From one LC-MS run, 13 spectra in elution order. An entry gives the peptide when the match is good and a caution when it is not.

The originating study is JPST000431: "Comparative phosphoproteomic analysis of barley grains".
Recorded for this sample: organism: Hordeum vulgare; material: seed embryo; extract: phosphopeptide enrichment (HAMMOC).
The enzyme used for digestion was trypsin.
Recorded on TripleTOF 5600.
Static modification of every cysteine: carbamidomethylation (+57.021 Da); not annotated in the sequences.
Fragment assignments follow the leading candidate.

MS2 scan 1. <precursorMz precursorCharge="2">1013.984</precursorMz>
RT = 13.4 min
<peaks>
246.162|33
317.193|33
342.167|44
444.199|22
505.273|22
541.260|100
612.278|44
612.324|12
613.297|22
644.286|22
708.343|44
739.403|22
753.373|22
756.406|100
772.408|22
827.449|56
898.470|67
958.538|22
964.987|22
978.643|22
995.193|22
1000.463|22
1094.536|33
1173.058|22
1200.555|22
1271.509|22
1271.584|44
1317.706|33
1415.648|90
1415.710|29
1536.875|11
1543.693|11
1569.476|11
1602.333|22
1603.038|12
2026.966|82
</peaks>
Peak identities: y3 (317.19) | y7 (756.41) | y8 (827.45) | y9 (898.47) | y14 (1415.65) | y14(2+) (708.34) | b3 (342.17) | b6 (541.26) | b14 (1271.58) | y14-H3PO4 (1317.71) | precursor-H3PO4(2+) (964.99) | precursor (2026.97)
Plausible peptides: {"[Acetyl]-TTPAAGAPGS[Phospho]PVAAPDQVAAR": "90%"}
PTMs: acetylation on the N-terminus and phosphorylation on S10
Calculated monoisotopic mass: 2025.9521 Da
Measured neutral mass: 2025.953 Da

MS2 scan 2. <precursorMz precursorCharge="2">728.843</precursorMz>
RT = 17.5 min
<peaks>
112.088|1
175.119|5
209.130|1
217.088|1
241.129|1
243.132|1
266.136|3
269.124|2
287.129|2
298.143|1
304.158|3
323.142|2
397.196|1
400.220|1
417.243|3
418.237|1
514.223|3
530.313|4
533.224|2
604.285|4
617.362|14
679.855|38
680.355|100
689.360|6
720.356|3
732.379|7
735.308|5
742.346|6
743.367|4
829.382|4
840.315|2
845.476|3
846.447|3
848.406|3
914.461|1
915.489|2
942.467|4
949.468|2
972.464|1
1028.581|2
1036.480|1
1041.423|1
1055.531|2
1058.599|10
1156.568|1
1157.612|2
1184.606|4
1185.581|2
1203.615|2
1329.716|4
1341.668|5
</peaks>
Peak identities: y1 (175.12) | y2 (304.16) | y3 (417.24) | y5 (617.36) | y6 (732.38) | y7 (845.48) | y9 (1058.60) | b8 (840.32) | y3-NH3 (400.22) | b8-H3PO4 (742.35) | b9-H3PO4 (829.38) | b10-H3PO4 (942.47) | b11-H3PO4 (1055.53) | b12-H3PO4 (1184.61) | precursor-H3PO4(2+) (679.86) | Imm-R-NH3 (112.09)
Plausible peptides: {"S[Phospho]SGSGRLDSLIER": "45%", "SSGS[Phospho]GRLDSLIER": "35%", "SS[Phospho]GSGRLDSLIER": "15%"}
Measured neutral mass: 1455.671 Da

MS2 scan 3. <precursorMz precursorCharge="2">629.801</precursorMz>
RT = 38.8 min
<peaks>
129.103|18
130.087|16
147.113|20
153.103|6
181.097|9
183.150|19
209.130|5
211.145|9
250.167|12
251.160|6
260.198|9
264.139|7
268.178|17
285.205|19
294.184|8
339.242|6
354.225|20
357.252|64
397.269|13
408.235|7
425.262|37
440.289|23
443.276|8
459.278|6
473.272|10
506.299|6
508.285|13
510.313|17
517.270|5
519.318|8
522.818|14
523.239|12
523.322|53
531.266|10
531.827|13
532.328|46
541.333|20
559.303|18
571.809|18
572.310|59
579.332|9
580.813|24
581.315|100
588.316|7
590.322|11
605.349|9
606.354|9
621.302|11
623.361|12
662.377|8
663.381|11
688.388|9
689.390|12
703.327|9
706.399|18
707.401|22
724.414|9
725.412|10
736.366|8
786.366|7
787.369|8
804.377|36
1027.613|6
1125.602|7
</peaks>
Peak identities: y1 (147.11) | y2 (260.20) | y3 (357.25) | y6 (736.37) | b2 (285.21) | b4 (523.24) | y1-H2O (129.10) | y1-NH3 (130.09) | y3-H2O (339.24) | y4-H3PO4 (440.29) | y5-H3PO4 (541.33) | y5-H2O (621.30) | b2-NH3 (268.18) | b3-H3PO4 (354.23) | b4-H3PO4 (425.26) | b6-H3PO4 (623.36) | b6-H2O (703.33) | b7-H3PO4 (804.38) | precursor-H3PO4(2+) (580.81)
Plausible peptides: {"KRS[Phospho]APTT[Phospho]PIK": "98%"}
PTMs: phosphorylation on S3 and phosphorylation on T7
Calculated monoisotopic mass: 1257.5884 Da
Measured neutral mass: 1257.587 Da

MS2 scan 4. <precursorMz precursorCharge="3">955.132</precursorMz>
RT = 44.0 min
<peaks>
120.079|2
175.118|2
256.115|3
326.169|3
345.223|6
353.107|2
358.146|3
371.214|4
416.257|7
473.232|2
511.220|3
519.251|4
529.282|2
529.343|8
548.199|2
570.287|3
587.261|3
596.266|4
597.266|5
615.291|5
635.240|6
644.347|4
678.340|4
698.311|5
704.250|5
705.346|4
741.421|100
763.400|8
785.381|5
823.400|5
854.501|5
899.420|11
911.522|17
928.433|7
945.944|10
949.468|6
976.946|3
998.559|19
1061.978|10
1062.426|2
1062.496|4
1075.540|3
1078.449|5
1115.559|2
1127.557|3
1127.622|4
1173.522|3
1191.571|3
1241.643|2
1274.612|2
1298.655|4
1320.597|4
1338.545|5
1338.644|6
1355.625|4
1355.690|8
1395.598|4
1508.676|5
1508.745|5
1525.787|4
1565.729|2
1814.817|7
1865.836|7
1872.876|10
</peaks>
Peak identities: y1 (175.12) | y3 (345.22) | y4 (416.26) | y5 (529.34) | y7 (741.42) | y7(2+) (371.21) | y8 (854.50) | y9 (911.52) | y10 (998.56) | y11 (1127.62) | y12 (1241.64) | y13 (1298.66) | y14 (1355.69) | y14(2+) (678.34) | y16 (1525.79) | y16(2+) (763.40) | b6 (635.24) | b10 (1078.45) | b13 (1395.60) | b14 (1508.68) | b15 (1565.73) | b18 (1865.84) | y14-NH3 (1338.64) | y16-NH3 (1508.75) | b7-H2O (704.25) | b11-H2O (1173.52) | b12-H2O (1320.60) | precursor-NH3(3+) (949.47) | internal-IPD (326.17) | Imm-F (120.08)
Plausible peptides: {"SPSS[Phospho]PVSVEQLFGIGGNESGIPDIAGLR": "40%", "S[Phospho]PSSPVSVEQLFGIGGNESGIPDIAGLR": "40%", "SPS[Phospho]SPVSVEQLFGIGGNESGIPDIAGLR": "15%"}
Measured neutral mass: 2862.374 Da

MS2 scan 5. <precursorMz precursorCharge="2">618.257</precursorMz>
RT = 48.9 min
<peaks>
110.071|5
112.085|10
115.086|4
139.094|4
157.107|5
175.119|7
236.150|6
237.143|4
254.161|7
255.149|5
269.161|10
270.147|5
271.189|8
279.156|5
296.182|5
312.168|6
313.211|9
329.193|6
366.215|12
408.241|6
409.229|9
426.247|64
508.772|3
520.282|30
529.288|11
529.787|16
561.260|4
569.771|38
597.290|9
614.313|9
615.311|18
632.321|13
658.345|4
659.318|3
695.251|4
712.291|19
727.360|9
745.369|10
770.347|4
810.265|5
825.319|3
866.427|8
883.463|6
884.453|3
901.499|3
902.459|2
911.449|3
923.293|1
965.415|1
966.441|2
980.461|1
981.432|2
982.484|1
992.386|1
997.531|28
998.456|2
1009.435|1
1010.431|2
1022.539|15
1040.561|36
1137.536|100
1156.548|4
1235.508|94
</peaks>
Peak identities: y1 (175.12) | y3 (329.19) | y4 (426.25) | y7 (923.29) | b2 (313.21) | b5 (810.27) | y1-H2O (157.11) | y3-NH3 (312.17) | y7-H3PO4 (825.32) | y8-H3PO4 (981.43) | b2-NH3 (296.18) | b5-H3PO4 (712.29) | precursor (1235.51) | Imm-R-NH3 (112.09)
Plausible peptides: {"RRS[Phospho]YS[Phospho]PPGR": "75%", "RRSY[Phospho]S[Phospho]PPGR": "25%"}
Measured neutral mass: 1234.499 Da

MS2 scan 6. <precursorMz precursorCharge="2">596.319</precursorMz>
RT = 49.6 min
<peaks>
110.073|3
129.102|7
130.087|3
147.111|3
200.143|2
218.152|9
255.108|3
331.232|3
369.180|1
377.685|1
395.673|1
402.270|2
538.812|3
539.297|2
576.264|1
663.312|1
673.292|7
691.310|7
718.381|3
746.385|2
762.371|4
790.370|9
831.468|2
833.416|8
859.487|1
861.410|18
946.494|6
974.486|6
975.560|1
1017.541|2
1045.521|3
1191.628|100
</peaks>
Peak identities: y1 (147.11) | y2 (218.15) | y3 (331.23) | y4 (402.27) | y11(2+) (538.81) | b7 (691.31) | b8 (790.37) | b9 (861.41) | b10 (974.49) | b11 (1045.52) | y1-H2O (129.10) | y1-NH3 (130.09) | b2-NH3 (255.11) | b7-H2O (673.29) | a8 (762.37) | a9 (833.42) | a10 (946.49) | precursor (1191.63)
Plausible peptides: {"DRTGSSSVAIAK": "99%"}
PTMs: none
Calculated monoisotopic mass: 1190.6255 Da
Measured neutral mass: 1190.623 Da

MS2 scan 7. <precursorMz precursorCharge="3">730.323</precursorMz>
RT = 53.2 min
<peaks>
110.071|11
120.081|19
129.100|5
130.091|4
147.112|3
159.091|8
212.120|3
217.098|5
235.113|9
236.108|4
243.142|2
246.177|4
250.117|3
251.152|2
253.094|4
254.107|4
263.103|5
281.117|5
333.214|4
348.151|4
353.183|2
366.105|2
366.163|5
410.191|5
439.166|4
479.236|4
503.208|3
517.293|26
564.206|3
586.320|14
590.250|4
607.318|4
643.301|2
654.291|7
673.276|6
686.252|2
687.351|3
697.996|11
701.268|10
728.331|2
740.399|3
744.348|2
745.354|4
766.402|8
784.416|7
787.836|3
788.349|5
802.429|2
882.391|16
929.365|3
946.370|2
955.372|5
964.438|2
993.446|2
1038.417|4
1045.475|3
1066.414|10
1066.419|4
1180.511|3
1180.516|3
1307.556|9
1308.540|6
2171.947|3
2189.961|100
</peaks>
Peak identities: y1 (147.11) | y2 (246.18) | y3 (333.21) | y5 (517.29) | y8 (882.39) | b2 (263.10) | b4 (564.21) | b5 (701.27) | b7 (929.37) | b8 (1066.42) | b9(2+) (590.25) | b10 (1307.56) | b10(2+) (654.29) | y6-H3PO4 (586.32) | y8-H3PO4 (784.42) | y9-NH3 (993.45) | b13-H3PO4(2+) (787.84) | a8 (1038.42) | internal-PTS[Phospho] (366.11) | Imm-H (110.07) | Imm-F (120.08) | Imm-W (159.09)
Plausible peptides: {"FDWDHPMHLQPTS[Phospho]PSSVK": "98%"}
PTMs: phosphorylation on S13
Calculated monoisotopic mass: 2187.9449 Da
Measured neutral mass: 2187.947 Da

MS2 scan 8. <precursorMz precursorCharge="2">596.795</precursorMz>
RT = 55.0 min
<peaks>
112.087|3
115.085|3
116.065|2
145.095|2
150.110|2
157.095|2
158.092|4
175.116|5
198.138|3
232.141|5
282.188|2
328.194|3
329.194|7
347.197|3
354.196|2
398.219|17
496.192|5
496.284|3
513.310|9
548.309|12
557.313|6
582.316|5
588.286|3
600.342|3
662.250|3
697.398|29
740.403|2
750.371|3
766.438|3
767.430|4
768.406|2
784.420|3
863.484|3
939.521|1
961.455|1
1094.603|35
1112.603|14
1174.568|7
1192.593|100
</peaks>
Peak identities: y1 (175.12) | y2 (232.14) | y5 (513.31) | y6 (600.34) | y7 (697.40) | b3 (329.19) | b4 (496.19) | b9 (961.46) | y1-NH3 (158.09) | y3-NH3 (328.19) | y5-NH3 (496.28) | b4-H3PO4 (398.22) | b9-H3PO4 (863.48) | a2 (145.10) | precursor-NH3(2+) (588.29) | Imm-R-NH3 (112.09)
Plausible peptides: {"TARS[Phospho]PSPALGR": "95%", "T[Phospho]ARSPSPALGR": "5%"}
PTMs: phosphorylation on S4
Calculated monoisotopic mass: 1191.5761 Da
Measured neutral mass: 1191.575 Da

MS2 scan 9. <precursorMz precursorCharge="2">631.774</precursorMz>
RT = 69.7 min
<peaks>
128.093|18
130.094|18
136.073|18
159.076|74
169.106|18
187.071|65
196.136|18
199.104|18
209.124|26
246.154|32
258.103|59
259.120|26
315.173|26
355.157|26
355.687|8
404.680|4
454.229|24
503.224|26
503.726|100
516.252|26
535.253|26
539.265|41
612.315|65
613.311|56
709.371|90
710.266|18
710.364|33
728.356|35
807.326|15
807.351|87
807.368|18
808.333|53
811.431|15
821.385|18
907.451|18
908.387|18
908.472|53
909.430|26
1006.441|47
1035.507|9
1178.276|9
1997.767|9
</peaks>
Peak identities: y2 (246.15) | y7 (807.35) | y8 (908.39) | y9(2+) (503.22) | b2 (187.07) | b4 (355.16) | y3-H3PO4 (315.17) | y6-H3PO4 (612.32) | y7-H3PO4 (709.37) | y9-H3PO4 (907.45) | y9-H3PO4(2+) (454.23) | b6-H2O (535.25) | a2 (159.08)
Plausible peptides: {"DAAPTPPAES[Phospho]AR": "99%"}
PTMs: phosphorylation on S10
Calculated monoisotopic mass: 1261.5340 Da
Measured neutral mass: 1261.533 Da

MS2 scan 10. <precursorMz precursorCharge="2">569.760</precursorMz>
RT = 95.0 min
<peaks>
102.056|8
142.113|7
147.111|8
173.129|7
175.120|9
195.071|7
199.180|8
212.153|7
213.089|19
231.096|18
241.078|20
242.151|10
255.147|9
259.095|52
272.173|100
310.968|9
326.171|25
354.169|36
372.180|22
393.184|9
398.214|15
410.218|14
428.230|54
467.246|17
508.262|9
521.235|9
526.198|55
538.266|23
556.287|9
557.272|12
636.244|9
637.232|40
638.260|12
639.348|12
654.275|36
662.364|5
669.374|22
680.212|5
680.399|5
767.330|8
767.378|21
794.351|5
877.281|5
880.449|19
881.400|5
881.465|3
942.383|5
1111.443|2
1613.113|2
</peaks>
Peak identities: y1 (175.12) | y2 (272.17) | y4 (526.20) | y5 (654.28) | y6 (767.33) | y7 (880.45) | b2 (259.10) | b3 (372.18) | y2-NH3 (255.15) | y4-H3PO4 (428.23) | y5-H3PO4 (556.29) | y5-H2O (636.24) | y5-NH3 (637.23) | y6-H3PO4 (669.37) | b2-H2O (241.08) | b3-H2O (354.17) | b4-H2O (467.25) | a1 (102.06) | a2 (231.10) | internal-LQ (242.15)
Plausible peptides: {"EELLQSS[Phospho]PR": "98%"}
PTMs: phosphorylation on S7
Calculated monoisotopic mass: 1137.5067 Da
Measured neutral mass: 1137.505 Da

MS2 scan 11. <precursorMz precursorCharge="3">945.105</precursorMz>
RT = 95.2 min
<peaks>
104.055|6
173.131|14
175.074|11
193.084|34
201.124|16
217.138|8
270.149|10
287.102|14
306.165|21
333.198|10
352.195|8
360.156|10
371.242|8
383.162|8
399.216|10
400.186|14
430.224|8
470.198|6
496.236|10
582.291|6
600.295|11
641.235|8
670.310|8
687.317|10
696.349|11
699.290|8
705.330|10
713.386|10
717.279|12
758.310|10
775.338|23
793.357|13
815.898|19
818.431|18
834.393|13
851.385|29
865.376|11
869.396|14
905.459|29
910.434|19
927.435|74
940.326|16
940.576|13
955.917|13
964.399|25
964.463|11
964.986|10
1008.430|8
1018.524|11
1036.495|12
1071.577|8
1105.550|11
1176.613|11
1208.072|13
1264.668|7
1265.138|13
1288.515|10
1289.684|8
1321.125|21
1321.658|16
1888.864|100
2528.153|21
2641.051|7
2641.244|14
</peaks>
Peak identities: y2 (193.08) | y3 (306.17) | y7 (705.33) | y8 (818.43) | y9 (905.46) | y10 (1018.52) | y12 (1176.61) | y13 (1289.68) | b11 (1288.52) | b18(2+) (1008.43) | b23 (2528.15) | b24 (2641.24) | b24(2+) (1321.13) | y2-H2O (175.07) | b17-H2O(2+) (955.92) | internal-LNDG (400.19)
Plausible peptides: {"SAQQHTNQS[Phospho]PEQQLASLSLNDGLISS": "55%", "S[Phospho]AQQHTNQSPEQQLASLSLNDGLISS": "30%", "something else": "15%"}
Measured neutral mass: 2832.293 Da

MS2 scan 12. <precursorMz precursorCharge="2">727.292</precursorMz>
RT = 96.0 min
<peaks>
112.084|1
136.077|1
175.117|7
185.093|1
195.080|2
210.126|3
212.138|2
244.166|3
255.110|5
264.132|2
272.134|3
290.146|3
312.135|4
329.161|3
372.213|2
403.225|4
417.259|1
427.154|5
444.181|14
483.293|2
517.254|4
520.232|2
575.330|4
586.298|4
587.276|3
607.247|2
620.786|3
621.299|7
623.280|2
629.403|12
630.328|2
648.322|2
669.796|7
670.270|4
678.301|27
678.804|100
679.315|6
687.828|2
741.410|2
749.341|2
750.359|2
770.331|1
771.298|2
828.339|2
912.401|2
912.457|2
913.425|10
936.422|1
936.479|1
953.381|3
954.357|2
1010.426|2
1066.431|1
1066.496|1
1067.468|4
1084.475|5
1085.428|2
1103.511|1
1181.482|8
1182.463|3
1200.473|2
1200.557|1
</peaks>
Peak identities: y1 (175.12) | y2 (290.15) | y3 (403.23) | y10 (1182.46) | b2 (272.13) | b3 (329.16) | b4 (444.18) | b5 (607.25) | y6-H3PO4 (586.30) | y10-H3PO4 (1084.48) | y11-H3PO4(2+) (620.79) | b2-NH3 (255.11) | b3-NH3 (312.14) | b4-NH3 (427.15) | b9-H3PO4 (953.38) | b11-H3PO4 (1181.48) | precursor-H3PO4(2+) (678.30) | Imm-Y (136.08)
Plausible peptides: {"DRGDYYGGS[Phospho]LDR": "99%"}
PTMs: phosphorylation on S9
Calculated monoisotopic mass: 1452.5671 Da
Measured neutral mass: 1452.569 Da

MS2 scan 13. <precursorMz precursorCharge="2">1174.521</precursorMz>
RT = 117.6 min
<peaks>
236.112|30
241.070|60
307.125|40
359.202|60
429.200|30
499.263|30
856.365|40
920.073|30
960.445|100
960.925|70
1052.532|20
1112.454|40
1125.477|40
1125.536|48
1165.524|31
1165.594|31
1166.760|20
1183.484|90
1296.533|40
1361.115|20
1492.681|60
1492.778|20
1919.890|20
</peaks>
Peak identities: y3 (359.20) | y11 (1112.45) | y12 (1183.48) | y13 (1296.53) | y15 (1492.68) | y19(2+) (960.45) | b4 (429.20) | b8 (856.37) | b11 (1165.59) | y5-H3PO4 (499.26) | precursor-H3PO4(2+) (1125.54) | precursor-H2O(2+) (1165.52)
Plausible peptides: {"AEVEPDQSPVIAQSGGADAS[Phospho]PSR": "90%"}
PTMs: phosphorylation on S20
Calculated monoisotopic mass: 2347.0329 Da
Measured neutral mass: 2347.027 Da